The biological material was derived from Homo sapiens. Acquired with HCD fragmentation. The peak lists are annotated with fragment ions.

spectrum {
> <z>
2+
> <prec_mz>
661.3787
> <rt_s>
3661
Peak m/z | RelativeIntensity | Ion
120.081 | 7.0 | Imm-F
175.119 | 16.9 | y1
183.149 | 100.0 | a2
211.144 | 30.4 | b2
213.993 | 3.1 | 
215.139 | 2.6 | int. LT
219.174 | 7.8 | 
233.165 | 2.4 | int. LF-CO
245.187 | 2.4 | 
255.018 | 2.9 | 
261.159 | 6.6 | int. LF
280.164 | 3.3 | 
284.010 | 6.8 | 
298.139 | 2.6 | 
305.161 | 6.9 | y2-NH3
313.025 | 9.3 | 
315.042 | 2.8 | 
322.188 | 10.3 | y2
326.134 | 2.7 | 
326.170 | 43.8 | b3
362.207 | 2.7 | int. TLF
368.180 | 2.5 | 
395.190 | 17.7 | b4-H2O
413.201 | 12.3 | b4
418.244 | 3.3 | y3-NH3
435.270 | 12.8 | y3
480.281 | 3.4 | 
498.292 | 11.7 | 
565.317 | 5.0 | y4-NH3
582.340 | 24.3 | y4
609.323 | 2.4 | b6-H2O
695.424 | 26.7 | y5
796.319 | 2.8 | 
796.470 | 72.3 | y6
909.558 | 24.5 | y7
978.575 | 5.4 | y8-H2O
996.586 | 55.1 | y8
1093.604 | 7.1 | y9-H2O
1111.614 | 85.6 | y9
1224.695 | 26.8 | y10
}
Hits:
* PLDSLTLFLFR (confident, 99%)
Modified residues: none
Mass error: -1.0 ppm
Matched intensity: 91%
Measured neutral mass: 1320.743 Da